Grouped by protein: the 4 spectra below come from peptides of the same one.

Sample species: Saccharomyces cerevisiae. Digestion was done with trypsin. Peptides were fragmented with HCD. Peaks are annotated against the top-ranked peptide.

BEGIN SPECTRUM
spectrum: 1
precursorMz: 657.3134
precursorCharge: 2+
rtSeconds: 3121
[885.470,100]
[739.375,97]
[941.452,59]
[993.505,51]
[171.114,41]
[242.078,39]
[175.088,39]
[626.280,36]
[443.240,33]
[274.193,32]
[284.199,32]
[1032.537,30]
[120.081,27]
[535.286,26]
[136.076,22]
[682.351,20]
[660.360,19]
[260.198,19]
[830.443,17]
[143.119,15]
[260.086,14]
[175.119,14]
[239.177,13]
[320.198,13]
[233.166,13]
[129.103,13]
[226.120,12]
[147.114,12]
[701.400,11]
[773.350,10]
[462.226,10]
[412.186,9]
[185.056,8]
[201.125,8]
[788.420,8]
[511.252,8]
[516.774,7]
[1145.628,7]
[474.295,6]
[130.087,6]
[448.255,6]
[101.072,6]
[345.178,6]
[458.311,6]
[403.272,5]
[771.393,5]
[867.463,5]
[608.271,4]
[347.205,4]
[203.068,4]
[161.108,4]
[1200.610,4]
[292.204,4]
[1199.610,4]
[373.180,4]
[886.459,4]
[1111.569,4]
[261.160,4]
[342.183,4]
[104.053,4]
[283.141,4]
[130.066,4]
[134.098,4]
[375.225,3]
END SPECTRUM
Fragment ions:
y1 +R	175.119
y3 +AT	347.205
y4 +T	448.255
y5 +S	535.286
y6 +F	682.351
y7 +G	739.375
y8 +W(ox)	941.452
y10 +GL	1111.569
b2 +DS	203.068
b3 +G	260.086
y8-H2O^2+	462.226
b2-H2O	185.056
b3-H2O	242.078
F immonium	120.081
Best candidate: DSGLW(ox)GFSTATR (90%)

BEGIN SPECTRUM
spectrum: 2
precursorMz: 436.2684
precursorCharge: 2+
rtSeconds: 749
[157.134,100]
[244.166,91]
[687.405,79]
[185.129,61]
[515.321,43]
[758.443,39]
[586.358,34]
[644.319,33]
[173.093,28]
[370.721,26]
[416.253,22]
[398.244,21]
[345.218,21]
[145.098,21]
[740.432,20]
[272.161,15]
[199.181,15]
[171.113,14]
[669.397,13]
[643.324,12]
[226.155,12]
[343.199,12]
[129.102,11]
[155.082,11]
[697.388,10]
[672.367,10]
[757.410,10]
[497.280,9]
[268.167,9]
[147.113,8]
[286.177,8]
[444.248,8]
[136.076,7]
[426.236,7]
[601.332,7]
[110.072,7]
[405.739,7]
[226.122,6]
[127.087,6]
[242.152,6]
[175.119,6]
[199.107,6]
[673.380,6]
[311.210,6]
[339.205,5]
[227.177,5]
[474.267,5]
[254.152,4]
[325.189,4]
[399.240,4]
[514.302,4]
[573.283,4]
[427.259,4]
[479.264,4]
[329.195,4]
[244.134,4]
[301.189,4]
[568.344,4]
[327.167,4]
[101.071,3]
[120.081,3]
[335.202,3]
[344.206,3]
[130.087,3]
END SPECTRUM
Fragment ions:
y1 +K	147.113
y2 +P	244.166
y3 +T	345.218
y4 +A	416.253
y5 +V	515.321
y6 +A	586.358
y7 +T	687.405
y7^2+	344.206
y8 +A	758.443
b2 +LA	185.129
b3 +T	286.177
y1-H2O	129.102
y1-NH3	130.087
y2-H2O	226.155
y4-H2O	398.244
y6-H2O	568.344
y7-H2O	669.397
y7-H2O^2+	335.202
y8-H2O	740.432
y8-H2O^2+	370.721
b3-H2O	268.167
b4-H2O	339.205
a2	157.134
prec-H2O^2+	427.259
int AT-CO	145.098
int AT-H2O	155.082
int AV	171.113
int AT	173.093
int TP	199.107
int AVA	242.152
int TAV-H2O	254.152
int TAV	272.161
int ATAV	343.199
Best candidate: LATAVATPK (99%)

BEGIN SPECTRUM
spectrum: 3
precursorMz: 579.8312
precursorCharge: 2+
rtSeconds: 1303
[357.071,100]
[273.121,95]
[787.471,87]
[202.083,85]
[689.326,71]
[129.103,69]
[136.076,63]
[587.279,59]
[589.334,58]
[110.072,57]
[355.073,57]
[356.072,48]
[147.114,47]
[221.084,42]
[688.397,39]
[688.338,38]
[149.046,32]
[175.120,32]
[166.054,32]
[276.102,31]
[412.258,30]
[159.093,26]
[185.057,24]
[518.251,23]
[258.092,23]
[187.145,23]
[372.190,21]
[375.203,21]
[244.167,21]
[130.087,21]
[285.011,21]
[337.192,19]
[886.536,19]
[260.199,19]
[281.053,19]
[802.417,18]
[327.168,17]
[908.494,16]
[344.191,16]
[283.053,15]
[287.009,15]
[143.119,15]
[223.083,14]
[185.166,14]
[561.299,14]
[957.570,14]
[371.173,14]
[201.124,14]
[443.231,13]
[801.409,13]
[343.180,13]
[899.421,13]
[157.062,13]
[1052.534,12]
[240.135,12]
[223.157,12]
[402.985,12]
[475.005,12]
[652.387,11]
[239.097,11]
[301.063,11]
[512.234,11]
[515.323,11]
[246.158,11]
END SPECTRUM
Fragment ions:
y1 +K	147.114
y2 +I	260.199
y6	589.334
y7 +V	688.397
y8 +V	787.471
y9 +V	886.536
y10 +A	957.570
b2 +SN	202.083
b3 +A	273.121
b4 +V	372.190
y1-H2O	129.103
y1-NH3	130.087
b2-NH3	185.057
Best candidate: SNAVVVGTGNIK (99%)

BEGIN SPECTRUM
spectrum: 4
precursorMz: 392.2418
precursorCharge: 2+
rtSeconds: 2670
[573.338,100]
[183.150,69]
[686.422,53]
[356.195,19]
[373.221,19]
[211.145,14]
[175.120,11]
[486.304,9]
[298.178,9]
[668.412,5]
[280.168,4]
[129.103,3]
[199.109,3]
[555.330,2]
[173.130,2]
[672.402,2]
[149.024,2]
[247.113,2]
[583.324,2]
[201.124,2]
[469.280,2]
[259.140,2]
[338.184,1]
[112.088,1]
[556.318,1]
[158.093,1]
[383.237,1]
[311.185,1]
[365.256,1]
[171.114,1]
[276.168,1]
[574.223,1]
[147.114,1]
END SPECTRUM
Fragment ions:
y1 +R	175.120
y2 +T	276.168
y3 +P	373.221
y4 +L	486.304
y5 +S	573.338
y6 +L	686.422
b2 +PL	211.145
b3 +S	298.178
y1-NH3	158.093
y2-NH3	259.140
y3-NH3	356.195
y4-NH3	469.280
y5-H2O	555.330
y6-H2O	668.412
b3-H2O	280.168
a2	183.150
prec-H2O^2+	383.237
int PT-CO	171.114
int LS-CO	173.130
int PT	199.109
int LS	201.124
R-NH3 immonium	112.088
Best candidate: PLSLPTR (99%)

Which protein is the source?
Cytochrome b-c1 complex subunit 1, mitochondrial (COR1, P07256).

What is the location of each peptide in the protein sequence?
LATAVATPK (18-26), PLSLPTR (173-179), SNAVVVGTGNIK (204-215), DSGLWGFSTATR (324-335).

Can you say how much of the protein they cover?
The sequence coverage is 40 of 457 residues, equal to 9%.